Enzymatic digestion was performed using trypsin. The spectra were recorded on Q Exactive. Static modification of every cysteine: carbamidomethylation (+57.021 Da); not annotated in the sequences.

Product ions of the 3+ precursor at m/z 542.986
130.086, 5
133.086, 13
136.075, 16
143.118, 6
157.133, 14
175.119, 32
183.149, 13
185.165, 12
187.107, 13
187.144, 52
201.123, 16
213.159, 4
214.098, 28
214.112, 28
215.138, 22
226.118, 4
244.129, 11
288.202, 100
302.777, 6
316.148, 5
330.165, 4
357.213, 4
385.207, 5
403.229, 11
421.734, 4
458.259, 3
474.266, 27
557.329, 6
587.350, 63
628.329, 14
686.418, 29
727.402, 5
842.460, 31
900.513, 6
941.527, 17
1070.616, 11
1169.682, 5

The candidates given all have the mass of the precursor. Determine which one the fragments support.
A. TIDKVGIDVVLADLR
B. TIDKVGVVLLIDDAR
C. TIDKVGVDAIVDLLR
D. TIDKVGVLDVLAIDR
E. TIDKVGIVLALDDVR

Chosen: A (TIDKVGIDVVLADLR). Matching b and y ions: 16 for A, 8 for B, 9 for C, 13 for D and 8 for E.

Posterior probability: 99%
Fragment matches: 175.119 (y1), 185.165 (internal-VL-CO), 187.144 (a2), 213.159 (internal-VL), 215.138 (b2), 244.129 (internal-DK), 288.202 (y2), 330.165 (b3), 357.213 (internal-IDK), 385.207 (internal-VGID), 403.229 (y3), 421.734 (b8++), 458.259 (b4), 474.266 (y4), 557.329 (b5), 587.350 (y5), 686.418 (y6), 842.460 (b8), 900.513 (y8), 941.527 (b9), 1070.616 (y10), 1169.682 (y11)